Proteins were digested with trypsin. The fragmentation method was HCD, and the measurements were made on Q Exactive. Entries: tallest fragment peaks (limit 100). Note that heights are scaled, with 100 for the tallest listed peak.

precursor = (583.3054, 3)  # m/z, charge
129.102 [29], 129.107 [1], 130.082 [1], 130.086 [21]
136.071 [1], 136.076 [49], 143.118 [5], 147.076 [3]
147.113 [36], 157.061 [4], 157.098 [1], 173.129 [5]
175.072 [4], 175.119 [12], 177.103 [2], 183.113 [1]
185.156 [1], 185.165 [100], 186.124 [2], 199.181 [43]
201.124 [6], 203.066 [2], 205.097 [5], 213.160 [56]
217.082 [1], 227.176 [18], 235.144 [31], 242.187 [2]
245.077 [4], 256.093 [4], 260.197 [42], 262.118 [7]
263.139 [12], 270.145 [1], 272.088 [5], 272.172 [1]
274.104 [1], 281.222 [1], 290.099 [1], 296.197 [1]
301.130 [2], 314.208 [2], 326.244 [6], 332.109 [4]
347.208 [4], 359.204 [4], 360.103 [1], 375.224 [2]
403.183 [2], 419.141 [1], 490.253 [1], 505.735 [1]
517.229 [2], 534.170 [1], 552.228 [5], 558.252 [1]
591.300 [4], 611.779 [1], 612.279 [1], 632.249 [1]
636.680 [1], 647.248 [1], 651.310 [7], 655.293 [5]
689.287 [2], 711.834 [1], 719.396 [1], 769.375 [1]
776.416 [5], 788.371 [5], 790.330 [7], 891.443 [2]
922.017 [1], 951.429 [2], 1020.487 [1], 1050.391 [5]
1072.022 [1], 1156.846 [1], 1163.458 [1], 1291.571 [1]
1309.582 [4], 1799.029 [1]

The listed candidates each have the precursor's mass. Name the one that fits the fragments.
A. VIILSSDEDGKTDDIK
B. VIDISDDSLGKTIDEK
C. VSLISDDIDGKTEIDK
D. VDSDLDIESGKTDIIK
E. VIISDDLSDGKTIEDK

A; VIILSSDEDGKTDDIK.

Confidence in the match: confident, 99%
Interpreted peaks: y1 147.113 | y2 260.197 | y3 375.224 | y4 490.253 | y5 591.300 | y6 719.396 | y7 776.416 | y8 891.443 | y9 1020.487 | y11²⁺ 611.779 | y12 1309.582 | y12²⁺ 655.293 | y13²⁺ 711.834 | b2 213.160 | b3 326.244 | y1-H2O 129.102 | y1-NH3 130.086 | y2-H2O 242.187 | y12-H2O 1291.571 | a2 185.165 | int SS-CO 147.076 | int SS-H2O 157.061 | int LS-CO 173.129 | int SS 175.072 | int LS-H2O 183.113 | int GK 186.124 | int II-CO 199.181 | int LS 201.124 | int SD 203.066 | int TD 217.082 | int II 227.176 | int DE 245.077 | int SSD-H2O 272.088 | int SSD 290.099 | int ILS-H2O 296.197 | int ILS 314.208 | int SDE 332.109 | int DED 360.103 | int LSSD 403.183 | int SSDE 419.141 | y11²⁺ iso1 612.279
Probably co-isolated: VYVGSEYYHYESPR, charge 3, m/z 583.60; its peaks: y1 175.119 | b2 263.139 | y2 272.172 | y3 359.204 | y5 651.310 | y6 788.371 | y7 951.429